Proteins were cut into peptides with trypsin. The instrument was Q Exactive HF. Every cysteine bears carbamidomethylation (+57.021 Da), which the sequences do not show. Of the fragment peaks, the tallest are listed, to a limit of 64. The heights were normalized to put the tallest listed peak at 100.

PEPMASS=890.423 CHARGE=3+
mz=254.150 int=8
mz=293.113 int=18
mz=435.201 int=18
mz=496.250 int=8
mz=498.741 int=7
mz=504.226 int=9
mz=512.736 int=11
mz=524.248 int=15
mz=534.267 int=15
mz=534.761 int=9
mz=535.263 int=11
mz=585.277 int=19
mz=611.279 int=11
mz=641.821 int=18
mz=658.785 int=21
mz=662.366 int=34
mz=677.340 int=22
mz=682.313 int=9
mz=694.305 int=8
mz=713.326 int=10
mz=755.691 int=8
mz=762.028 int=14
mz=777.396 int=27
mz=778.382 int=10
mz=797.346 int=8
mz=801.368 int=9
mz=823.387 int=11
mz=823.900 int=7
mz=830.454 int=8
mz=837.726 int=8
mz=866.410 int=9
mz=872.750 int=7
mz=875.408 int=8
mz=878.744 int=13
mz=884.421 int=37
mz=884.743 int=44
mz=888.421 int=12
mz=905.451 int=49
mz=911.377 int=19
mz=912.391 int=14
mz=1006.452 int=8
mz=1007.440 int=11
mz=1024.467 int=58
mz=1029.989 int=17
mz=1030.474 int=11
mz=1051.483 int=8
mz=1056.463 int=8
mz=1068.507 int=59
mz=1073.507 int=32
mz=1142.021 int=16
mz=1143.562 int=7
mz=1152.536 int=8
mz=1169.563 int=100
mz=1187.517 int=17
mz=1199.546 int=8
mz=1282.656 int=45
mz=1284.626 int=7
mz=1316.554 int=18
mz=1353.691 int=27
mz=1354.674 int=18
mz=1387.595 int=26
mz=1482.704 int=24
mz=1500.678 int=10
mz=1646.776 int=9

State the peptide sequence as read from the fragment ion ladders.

The neutral mass is 2668.247 Da for the 3+ precursor at m/z 890.423.

The y series is read from the C-terminus and starts from water plus a proton (19.018):
y? 435.201: +416.183 = unidentified residues
y? 534.267: +99.066 = V
y? 662.366: +128.099 = K
y? 777.396: +115.030 = D
y? 905.451: +128.055 = Q
y? 1068.507: +163.056 = Y
y? 1169.563: +101.056 = T
y? 1282.656: +113.093 = L/I
y? 1353.691: +71.035 = A
The whole peptide (MH+) lies 1315.56 above the last y ion, matching unidentified residues

With a proton (1.007) as the starting point, the b ladder from the N-terminus reads:
b? 524.248: +523.241 = unidentified residues
b? 611.279: +87.031 = S
b? 682.313: +71.034 = A
b? 797.346: +115.033 = D
b? 911.377: +114.031 = N
b? 1024.467: +113.090 = L/I
b? 1187.517: +163.050 = Y
b? 1316.554: +129.037 = E
b? 1387.595: +71.041 = A
b? 1500.678: +113.083 = L/I

Together the steps give (523.241 Da)SADNLYEALTYQDKV(416.183 Da), with each open stretch written as its mass. Mass does not tell L from I, so L stands for either.

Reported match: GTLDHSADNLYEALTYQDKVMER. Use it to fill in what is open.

Gap 523.241 -> GTLDH (523.239)
Gap 416.183 -> MER (416.184)
The whole peptide comes to 2668.244 Da, against 2668.247 measured.

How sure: confident
What each peak is: 254.150: b3-H2O | 293.113: internal YE | 435.201: y3 | 496.250: a5 | 504.226: b10-NH3^2 | 512.736: b10^2 | 524.248: b5 | 534.267: y4 | 534.761: y8^2 | 535.263: y8^2+i | 585.277: y9^2 | 611.279: b6 | 641.821: y10^2 | 658.785: b12^2 | 662.366: y5 | 677.340: y11^2 | 682.313: b7 | 694.305: b13^2 | 777.396: y6 | 797.346: b8 | 801.368: b15^2 | 823.387: y13^2 | 837.726: y21^3 | 884.421: precursor-H2O^3 | 884.743: precursor-NH3^3 | 888.421: y7-NH3 | 905.451: y7 | 911.377: b9 | 1006.452: b10-H2O | 1007.440: b10-NH3 | 1024.467: b10 | 1029.989: y17^2 | 1051.483: y8-NH3 | 1068.507: y8 | 1073.507: y18^2 | 1142.021: y19^2 | 1152.536: y9-NH3 | 1169.563: y9 | 1187.517: b11 | 1199.546: y20^2 | 1282.656: y10 | 1316.554: b12 | 1353.691: y11 | 1387.595: b13 | 1482.704: y12 | 1500.678: b14